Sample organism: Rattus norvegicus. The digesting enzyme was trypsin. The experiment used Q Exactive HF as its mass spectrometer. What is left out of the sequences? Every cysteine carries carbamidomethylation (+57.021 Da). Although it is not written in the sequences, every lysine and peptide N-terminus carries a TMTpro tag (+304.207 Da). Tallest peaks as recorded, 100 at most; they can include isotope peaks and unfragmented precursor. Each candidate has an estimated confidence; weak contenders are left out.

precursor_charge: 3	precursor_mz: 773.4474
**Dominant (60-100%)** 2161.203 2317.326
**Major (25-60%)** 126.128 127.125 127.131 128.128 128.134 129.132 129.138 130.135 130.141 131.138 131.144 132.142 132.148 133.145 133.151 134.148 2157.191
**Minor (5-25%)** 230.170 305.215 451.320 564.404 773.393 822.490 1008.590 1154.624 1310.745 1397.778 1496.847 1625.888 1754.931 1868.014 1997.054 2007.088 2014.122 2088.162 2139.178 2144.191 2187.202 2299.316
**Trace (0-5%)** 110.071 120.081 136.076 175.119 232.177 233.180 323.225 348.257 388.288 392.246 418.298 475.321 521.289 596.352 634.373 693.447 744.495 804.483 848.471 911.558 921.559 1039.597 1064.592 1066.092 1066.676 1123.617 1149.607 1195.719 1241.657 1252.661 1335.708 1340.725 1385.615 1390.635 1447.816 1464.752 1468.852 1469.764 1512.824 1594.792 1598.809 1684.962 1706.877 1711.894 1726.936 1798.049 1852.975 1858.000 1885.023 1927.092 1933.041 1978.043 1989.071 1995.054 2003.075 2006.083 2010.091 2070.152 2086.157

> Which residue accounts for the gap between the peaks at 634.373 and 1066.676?
That is a gap of 432.303, so it matches lysine (K) with a TMTpro tag (residue mass 432.302).

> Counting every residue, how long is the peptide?
Its length is 12 residues.

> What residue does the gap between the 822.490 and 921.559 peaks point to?
It works out to 99.069, which fits valine (V) (residue mass 99.068).

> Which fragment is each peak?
{"451.320": "y1", "564.404": "y2", "693.447": "y3", "822.490": "y4", "921.559": "y5", "1008.590": "y6", "1123.617": "y7", "1252.661": "y8", "1684.962": "y9", "1798.049": "y10", "1927.092": "y11", "392.246": "b1", "521.289": "b2", "634.373": "b3", "1066.676": "b4", "1195.719": "b5", "1310.745": "b6", "1397.778": "b7", "1496.847": "b8", "1625.888": "b9", "1754.931": "b10", "1868.014": "b11", "804.483": "y4-H2O", "1468.852": "a8", "1726.936": "a10", "305.215": "tag ion", "126.128": "reporter ion", "127.125": "reporter ion", "127.131": "reporter ion", "128.128": "reporter ion", "128.134": "reporter ion", "129.132": "reporter ion", "129.138": "reporter ion", "130.135": "reporter ion", "130.141": "reporter ion", "131.138": "reporter ion", "131.144": "reporter ion", "132.142": "reporter ion", "132.148": "reporter ion", "133.145": "reporter ion", "133.151": "reporter ion", "134.148": "reporter ion"}

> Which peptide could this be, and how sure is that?
1. SELKEDSVEELK, near certain

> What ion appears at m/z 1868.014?
m/z 1868.014 is assigned as b11, that is, the first 11 residues (SELKEDSVEEL), charge 1+.

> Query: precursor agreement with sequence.
The mass error is +0.2 ppm, as the calculated m/z is 773.4472.